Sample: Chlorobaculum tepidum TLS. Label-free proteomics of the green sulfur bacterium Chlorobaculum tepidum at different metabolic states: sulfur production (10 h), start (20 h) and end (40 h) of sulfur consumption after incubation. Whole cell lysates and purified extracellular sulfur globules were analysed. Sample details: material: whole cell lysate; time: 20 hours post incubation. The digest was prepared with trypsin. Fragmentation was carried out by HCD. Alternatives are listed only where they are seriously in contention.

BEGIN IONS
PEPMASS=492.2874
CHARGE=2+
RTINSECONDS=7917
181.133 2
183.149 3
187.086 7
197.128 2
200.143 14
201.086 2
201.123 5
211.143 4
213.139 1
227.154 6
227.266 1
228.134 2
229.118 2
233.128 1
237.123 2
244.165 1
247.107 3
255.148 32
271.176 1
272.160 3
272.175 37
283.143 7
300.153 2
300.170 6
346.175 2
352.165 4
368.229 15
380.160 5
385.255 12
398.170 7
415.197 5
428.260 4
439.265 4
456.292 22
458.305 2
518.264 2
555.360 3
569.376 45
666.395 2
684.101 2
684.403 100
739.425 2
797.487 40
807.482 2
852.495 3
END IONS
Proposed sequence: WLDIAPIR
Confidence in the match: very strong, 99%
Runners-up: none found
Modified residues: none
Molecular formula: C47H74N12O11
Precursor error: +0.2 ppm
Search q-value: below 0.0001
From protein: ATPase AAA-type core domain-containing protein (CT0993, Q8KDQ2)
Location: 170-177
Taxon: Chlorobaculum tepidum
Measured neutral mass: 982.560 Da
Marked peaks: y6+ = 684.403; y5+ = 569.376; y7+ = 797.487; a2+ = 272.175; y4+ = 456.292; y3-NH3+ = 368.229; y3+ = 385.255; b2+ = 300.170; internal LD-CO = 201.123; b3+ = 415.197; y4-NH3+ = 439.265; internal PI = 211.143; internal PI-CO = 183.149; internal LD = 229.118; y6-H2O+ = 666.395; internal DIA = 300.153; y2-NH3+ = 271.176